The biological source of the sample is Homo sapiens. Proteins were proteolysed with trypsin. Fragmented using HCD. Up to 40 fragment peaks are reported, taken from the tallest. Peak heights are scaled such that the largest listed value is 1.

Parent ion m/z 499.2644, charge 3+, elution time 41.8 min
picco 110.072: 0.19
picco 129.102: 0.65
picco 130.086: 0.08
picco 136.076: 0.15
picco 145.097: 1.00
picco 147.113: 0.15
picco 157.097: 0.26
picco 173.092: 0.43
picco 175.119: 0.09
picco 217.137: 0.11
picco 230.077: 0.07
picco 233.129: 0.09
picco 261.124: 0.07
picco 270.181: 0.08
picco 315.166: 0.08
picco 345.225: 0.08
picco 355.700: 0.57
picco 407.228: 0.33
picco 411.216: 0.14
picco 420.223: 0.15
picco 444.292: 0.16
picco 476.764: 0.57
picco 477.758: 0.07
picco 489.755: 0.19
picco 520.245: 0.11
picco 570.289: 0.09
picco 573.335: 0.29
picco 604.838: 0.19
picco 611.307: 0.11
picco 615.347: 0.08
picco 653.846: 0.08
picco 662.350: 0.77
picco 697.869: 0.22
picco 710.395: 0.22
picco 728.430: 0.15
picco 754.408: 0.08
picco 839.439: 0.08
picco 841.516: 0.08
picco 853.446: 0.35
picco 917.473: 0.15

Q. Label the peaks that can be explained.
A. 129.10 = y1-H2O+, 130.09 = y1-NH3+, 136.08 = imm(Y), 145.10 = a2+, 147.11 = y1+, 173.09 = b2+, 230.08 = internal-N(+0.98)GG, 233.13 = internal-YP-CO, 261.12 = internal-YP, 407.23 = y3+, 570.29 = y4+, 604.84 = y11++, 662.35 = y12++, 697.87 = y13++, 853.45 = y7+

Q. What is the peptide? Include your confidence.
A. {"TAN(+0.98)GGLKPSVYPYK": "confident"}

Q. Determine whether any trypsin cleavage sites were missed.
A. Zero missed sites.

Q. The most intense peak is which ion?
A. Identity of m/z 145.097: a2+ - the first 2 residues (TA), charge 1+, minus CO.

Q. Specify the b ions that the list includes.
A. b2.